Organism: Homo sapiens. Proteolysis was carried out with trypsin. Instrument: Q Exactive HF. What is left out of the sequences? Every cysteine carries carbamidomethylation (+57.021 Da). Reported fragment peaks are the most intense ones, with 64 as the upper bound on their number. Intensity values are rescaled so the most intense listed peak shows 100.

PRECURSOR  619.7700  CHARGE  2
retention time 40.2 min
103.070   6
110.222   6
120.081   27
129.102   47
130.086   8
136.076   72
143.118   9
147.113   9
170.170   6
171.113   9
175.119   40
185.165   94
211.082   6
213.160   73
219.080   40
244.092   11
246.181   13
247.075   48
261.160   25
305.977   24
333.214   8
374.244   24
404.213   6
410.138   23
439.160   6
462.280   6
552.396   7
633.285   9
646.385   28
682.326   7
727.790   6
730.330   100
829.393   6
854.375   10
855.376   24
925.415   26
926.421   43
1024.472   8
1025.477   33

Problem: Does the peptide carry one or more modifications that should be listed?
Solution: None to report.

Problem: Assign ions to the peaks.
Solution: 175.119 (y(1)), 730.330 (y(6)), 829.393 (y(7)), 247.075 (b(2)), 410.138 (b(3)), 219.080 (a(2)), 136.076 (immonium Y)

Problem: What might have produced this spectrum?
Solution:
* DMYVPNPSCR - secure, 99%

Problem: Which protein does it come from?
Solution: E3 ubiquitin-protein ligase HECTD3 (HECTD3, Q5T447), residues 584 to 593.

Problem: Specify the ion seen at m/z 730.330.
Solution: The signal at m/z 730.330 corresponds to y(6), namely the last 6 residues (PNPSCR), charge 1+.